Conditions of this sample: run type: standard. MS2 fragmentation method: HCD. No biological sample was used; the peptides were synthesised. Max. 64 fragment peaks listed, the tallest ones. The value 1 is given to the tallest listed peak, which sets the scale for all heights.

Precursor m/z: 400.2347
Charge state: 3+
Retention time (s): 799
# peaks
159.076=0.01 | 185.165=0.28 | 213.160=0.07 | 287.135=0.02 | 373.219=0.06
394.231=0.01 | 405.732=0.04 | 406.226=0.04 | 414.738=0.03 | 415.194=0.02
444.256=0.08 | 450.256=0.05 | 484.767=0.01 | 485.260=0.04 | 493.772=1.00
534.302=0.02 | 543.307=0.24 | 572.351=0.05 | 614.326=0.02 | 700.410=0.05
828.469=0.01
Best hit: LVSAQQKAPTR
Confidence: confident
Monoisotopic mass: 1197.6830 Da | Precursor error: -0.6 ppm | Backbone bonds with an ion: 8 of 10
Ions assigned: 493.772 y9(2+), 185.165 a2, 543.307 y10(2+), 444.256 y4, 213.160 b2, 373.219 y3, 572.351 y5, 700.410 y6, 450.256 y8(2+), 406.226 y7-NH3(2+), 405.732 y7-H2O(2+), 485.260 y9-NH3(2+), 414.738 y7(2+), 534.302 y10-H2O(2+), 287.135 int. SAQ, 415.194 int. SAQQ, 484.767 y9-H2O(2+), 159.076 int. SA, 394.231 prec-H2O(3+), 828.469 y7